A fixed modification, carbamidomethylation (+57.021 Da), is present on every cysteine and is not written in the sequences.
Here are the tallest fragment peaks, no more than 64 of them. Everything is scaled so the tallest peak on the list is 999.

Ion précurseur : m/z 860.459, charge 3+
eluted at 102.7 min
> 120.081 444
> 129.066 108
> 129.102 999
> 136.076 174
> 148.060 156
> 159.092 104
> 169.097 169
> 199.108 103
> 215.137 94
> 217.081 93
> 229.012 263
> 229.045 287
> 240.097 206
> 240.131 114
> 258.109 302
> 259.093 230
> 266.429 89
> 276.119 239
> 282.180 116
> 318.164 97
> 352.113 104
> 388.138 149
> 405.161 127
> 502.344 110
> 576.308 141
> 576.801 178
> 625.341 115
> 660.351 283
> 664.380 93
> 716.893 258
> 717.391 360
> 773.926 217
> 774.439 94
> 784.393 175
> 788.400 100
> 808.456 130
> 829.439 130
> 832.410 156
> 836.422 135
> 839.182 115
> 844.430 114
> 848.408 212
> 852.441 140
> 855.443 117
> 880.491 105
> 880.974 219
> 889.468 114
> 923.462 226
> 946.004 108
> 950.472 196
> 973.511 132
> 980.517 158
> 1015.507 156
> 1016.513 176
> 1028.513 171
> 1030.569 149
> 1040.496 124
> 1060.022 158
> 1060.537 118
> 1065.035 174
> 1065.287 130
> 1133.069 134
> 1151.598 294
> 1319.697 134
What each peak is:
148.060  y1 +E
276.119  y2 +Q
405.161  y3 +E
664.380  b6
1151.598  b11
576.308  b11(2+)
1319.697  b13 +PA
660.351  b13(2+)
716.893  b14(2+) +L
258.109  y2-H2O
259.093  y2-NH3
388.138  y3-NH3
282.180  b3-NH3
199.108  b4-NH3(2+)
980.517  b20-NH3(2+)
717.391  b14(2+) M+1
Proposed peptide: KAVDHIN[Deamidated]STIAPALISSGLSVVEQE [80%]; alternatively anything else [20%]

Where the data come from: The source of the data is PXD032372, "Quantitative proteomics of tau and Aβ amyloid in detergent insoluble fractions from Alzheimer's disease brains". Material from Homo sapiens was analysed. The proteins underwent Lys-N digestion. Spectra were acquired by HCD fragmentation; the instrument was Orbitrap Eclipse.